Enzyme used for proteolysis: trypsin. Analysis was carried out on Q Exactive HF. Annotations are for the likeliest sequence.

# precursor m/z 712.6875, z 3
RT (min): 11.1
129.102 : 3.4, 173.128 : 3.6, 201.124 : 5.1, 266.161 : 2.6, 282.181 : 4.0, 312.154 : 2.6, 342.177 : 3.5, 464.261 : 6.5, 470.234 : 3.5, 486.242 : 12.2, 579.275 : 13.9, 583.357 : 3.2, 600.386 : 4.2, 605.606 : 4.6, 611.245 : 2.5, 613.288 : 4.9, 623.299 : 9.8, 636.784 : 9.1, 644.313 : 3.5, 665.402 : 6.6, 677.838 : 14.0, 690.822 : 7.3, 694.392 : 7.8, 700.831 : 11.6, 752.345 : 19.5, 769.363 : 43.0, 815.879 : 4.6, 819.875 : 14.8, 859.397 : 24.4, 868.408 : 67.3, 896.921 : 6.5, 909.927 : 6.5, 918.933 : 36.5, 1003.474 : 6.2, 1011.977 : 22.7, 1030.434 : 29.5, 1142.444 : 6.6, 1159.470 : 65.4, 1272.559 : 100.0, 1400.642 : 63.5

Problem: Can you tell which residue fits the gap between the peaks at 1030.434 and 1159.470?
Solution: Here the gap is 129.036, a match for glutamate (E) with its residue mass of 129.043.

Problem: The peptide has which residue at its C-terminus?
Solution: Arginine, R.

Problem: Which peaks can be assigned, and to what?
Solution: a2 at 173.13; b2 at 201.12; internal-HK at 266.16; b3-H2O at 282.18; y5^2+ at 312.15; internal-PTHK at 464.26; y4 at 486.24; y5 at 623.30; y10^2+ at 636.78; y11^2+ at 700.83; y6 at 752.35; y12^2+ at 769.36; y13^2+ at 819.88; y14-H2O^2+ at 859.40; y14^2+ at 868.41; y15-H2O^2+ at 909.93; y15^2+ at 918.93; y17-NH3^2+ at 1003.47; y17^2+ at 1011.98; y8 at 1030.43; y9-NH3 at 1142.44; y9 at 1159.47; y10 at 1272.56; y11 at 1400.64

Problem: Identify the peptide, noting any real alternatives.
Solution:
1) LSVTPTHKIEYDEHSHSR - very strong, 99%

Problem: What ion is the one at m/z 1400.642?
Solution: m/z 1400.642 represents y11, namely the last 11 residues (KIEYDEHSHSR), charge 1+.